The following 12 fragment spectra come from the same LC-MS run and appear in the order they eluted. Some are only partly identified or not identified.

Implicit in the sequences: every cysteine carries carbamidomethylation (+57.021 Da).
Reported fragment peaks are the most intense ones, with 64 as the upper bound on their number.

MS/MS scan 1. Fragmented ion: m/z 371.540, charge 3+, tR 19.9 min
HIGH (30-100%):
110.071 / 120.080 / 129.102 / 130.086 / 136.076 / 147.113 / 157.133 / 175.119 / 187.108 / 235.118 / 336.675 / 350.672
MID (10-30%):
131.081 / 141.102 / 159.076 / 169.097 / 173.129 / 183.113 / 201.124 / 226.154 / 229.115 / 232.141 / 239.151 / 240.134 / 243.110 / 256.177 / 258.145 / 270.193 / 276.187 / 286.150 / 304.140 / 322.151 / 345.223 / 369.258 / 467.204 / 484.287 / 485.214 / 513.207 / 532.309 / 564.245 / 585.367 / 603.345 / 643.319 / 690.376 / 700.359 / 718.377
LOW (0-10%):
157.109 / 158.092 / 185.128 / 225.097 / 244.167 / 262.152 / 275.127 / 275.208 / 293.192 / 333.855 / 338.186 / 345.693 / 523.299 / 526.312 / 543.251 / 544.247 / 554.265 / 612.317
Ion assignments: none
Best candidate: not identified

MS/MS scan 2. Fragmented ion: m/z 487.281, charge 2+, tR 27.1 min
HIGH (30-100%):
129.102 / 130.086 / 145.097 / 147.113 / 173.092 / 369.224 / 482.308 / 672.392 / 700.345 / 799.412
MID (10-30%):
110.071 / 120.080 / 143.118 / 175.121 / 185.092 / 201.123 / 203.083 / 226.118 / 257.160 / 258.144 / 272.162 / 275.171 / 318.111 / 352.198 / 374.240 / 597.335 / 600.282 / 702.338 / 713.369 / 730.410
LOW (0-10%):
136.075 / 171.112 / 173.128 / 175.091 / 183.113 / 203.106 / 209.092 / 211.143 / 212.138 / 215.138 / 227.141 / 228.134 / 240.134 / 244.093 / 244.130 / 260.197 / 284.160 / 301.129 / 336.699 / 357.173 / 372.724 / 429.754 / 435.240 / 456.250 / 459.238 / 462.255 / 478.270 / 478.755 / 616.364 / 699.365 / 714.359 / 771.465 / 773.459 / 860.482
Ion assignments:
ion	m/z
y1-H2O	129.102
y1-NH3	130.086
y1	147.113
b2-H2O	185.092
b3-H2O	284.160
y6(2+)	336.699
y4	462.255
prec-H2O(2+)	478.270
y6	672.392
y7	771.465
Best candidate: TTVPIVESK, probability 75%

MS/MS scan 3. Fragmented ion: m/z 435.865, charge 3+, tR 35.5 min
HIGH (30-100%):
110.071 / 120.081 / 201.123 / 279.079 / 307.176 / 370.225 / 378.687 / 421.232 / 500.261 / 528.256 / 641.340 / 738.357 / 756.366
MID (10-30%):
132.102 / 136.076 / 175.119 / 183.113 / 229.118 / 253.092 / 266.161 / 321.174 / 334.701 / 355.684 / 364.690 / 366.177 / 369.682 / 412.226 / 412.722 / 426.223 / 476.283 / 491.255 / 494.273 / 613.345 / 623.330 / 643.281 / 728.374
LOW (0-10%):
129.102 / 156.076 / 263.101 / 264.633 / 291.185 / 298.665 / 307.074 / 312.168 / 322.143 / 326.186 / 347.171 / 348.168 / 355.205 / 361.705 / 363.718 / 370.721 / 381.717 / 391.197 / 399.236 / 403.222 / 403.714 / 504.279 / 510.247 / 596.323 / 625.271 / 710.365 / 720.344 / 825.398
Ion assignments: none
Best candidate: unidentified

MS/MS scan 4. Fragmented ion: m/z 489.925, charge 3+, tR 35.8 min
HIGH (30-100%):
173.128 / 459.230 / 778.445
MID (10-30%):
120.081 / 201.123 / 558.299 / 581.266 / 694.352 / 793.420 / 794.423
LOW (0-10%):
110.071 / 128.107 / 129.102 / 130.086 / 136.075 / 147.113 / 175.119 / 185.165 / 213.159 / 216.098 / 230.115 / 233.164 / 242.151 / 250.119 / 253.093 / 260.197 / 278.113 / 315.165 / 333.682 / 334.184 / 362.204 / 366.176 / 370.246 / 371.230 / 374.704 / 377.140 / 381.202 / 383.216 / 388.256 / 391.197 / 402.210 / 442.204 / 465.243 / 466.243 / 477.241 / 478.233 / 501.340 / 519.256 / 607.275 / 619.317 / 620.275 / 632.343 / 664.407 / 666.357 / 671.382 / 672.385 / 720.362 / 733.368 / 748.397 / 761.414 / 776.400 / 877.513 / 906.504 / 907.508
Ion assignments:
ion	m/z
immonium F	120.081
y1-H2O	129.102
y1-NH3	130.086
y1	147.113
y4	362.204
Best candidate: KNMLFSGTNIASGK, probability 40%
Likely co-fragmented peptide: TVNYIQLK (2+, m/z 489.78): b2 201.123, y2 260.197, b3 315.165, y3 388.256, b4 478.233, y4 501.340, y5 664.407, y6 778.445, y7 877.513

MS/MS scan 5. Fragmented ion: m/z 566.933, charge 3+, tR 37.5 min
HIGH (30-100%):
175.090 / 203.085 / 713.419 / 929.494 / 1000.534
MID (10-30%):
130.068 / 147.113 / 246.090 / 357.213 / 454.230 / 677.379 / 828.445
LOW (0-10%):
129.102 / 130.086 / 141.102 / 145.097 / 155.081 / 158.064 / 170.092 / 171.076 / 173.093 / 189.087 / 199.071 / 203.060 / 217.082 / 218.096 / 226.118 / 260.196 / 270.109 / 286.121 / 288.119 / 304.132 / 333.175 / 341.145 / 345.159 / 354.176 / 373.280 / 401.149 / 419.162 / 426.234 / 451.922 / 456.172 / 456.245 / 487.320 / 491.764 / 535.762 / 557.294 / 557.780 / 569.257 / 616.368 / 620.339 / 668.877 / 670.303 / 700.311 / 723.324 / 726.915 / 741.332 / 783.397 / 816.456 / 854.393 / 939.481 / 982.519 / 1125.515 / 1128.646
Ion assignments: none
Best candidate: unidentified
Seems to contain ions of: MATDPENIIK (2+, m/z 566.29): y1 147.113, b2 203.085, y2 260.196, b3 304.132, y3 373.280, b4 419.162, y4 487.320, y5 616.368, y6 713.419, y7 828.445, y8 929.494, y9 1000.534

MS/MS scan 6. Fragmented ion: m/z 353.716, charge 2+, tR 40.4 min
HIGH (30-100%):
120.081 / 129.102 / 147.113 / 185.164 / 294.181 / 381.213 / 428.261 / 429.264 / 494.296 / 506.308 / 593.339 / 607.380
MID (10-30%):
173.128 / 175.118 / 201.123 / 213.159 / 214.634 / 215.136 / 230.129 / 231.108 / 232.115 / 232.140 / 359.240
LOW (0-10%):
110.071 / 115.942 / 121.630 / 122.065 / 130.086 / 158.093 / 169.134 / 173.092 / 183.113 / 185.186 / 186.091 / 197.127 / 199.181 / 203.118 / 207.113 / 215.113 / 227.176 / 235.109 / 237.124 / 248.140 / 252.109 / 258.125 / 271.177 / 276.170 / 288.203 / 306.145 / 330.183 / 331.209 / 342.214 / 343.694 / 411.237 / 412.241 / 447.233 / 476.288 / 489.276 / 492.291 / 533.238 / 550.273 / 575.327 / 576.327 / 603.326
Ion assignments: none
Best candidate: no confident match

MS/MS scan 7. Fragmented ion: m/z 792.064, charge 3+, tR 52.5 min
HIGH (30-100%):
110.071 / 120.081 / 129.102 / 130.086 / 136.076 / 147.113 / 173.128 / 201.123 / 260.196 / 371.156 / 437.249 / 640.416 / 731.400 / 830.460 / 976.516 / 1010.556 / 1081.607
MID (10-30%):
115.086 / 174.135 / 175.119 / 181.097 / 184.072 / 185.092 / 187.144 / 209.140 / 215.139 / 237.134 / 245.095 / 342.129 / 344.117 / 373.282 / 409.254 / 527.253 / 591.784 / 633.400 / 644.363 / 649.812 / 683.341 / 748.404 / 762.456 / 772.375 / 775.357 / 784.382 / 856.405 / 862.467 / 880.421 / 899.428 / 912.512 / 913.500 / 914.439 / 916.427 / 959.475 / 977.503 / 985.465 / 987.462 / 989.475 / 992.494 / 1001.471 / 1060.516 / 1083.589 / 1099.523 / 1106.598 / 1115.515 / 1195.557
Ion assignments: none
Best candidate: none found

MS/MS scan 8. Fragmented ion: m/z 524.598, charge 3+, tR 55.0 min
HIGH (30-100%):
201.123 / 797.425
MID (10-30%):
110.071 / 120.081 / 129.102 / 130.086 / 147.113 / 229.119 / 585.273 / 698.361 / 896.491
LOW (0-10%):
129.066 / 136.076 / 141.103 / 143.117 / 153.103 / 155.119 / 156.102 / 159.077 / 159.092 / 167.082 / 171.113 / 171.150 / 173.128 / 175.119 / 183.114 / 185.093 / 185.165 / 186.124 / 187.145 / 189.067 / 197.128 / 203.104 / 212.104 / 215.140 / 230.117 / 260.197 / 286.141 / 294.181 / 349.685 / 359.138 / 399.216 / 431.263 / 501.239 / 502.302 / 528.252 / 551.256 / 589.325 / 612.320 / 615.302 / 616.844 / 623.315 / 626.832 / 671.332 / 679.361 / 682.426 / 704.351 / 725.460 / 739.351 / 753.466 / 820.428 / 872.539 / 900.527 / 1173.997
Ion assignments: none
Best candidate: unknown

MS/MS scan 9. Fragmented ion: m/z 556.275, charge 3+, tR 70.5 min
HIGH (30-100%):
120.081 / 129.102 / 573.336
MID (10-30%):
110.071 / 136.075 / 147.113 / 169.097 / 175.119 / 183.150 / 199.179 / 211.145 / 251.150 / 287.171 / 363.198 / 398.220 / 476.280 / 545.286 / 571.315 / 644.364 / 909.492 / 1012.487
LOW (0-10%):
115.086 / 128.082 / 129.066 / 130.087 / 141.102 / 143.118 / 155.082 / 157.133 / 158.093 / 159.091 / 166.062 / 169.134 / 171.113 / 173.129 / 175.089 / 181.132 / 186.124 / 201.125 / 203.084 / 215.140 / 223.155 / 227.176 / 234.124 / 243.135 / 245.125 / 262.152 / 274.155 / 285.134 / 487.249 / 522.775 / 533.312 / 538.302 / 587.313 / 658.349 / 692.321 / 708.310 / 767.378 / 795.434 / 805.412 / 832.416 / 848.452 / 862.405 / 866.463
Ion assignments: none
Best candidate: unassigned

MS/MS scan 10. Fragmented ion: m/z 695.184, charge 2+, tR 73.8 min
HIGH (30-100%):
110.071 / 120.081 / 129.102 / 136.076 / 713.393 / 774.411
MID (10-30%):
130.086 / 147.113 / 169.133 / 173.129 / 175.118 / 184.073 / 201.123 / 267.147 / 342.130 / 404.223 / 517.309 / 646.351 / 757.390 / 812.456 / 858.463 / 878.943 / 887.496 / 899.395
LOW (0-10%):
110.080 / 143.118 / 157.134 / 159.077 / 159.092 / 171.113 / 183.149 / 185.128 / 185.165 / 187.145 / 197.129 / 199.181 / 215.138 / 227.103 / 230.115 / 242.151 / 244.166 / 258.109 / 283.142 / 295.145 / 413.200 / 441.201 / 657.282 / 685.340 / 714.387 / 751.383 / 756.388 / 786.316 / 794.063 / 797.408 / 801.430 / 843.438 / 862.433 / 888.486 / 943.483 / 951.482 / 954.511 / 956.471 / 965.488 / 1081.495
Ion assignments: none
Best candidate: unknown

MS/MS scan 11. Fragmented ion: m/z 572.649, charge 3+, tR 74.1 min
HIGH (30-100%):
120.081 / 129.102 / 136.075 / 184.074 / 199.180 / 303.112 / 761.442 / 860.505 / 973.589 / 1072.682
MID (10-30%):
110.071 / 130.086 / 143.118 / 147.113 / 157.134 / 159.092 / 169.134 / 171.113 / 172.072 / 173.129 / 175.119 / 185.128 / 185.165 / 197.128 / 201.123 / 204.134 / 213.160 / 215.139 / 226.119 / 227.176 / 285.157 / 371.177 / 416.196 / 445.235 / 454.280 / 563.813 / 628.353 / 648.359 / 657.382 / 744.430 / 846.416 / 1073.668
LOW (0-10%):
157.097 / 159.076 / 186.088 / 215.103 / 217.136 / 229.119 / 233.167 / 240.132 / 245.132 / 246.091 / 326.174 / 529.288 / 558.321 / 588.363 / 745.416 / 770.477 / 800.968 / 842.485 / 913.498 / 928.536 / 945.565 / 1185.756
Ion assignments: none
Best candidate: not identified

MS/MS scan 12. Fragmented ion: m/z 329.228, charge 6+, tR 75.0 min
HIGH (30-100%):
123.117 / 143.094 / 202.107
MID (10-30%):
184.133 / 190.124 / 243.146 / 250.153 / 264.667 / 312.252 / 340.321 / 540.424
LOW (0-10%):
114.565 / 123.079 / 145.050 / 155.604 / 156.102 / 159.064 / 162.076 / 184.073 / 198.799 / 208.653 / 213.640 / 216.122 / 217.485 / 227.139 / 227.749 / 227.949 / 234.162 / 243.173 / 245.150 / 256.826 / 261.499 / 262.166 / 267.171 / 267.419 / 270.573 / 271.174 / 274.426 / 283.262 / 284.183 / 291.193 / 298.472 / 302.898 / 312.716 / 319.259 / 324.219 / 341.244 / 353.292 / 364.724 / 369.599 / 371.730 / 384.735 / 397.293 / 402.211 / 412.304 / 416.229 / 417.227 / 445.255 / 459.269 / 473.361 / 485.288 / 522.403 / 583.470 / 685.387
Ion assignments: none
Best candidate: none found

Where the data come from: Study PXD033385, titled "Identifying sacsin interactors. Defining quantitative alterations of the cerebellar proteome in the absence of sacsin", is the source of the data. Organisms in this study: Homo sapiens and Mus musculus. Experimental condition: strain: C57BL/6; material: cerebellum; genotype: wild type; extract: whole tissue lysate (8 M urea); method: Orbitrap Exploris 480. The peptides come from proteins digested with trypsin. The spectra were recorded with HCD fragmentation.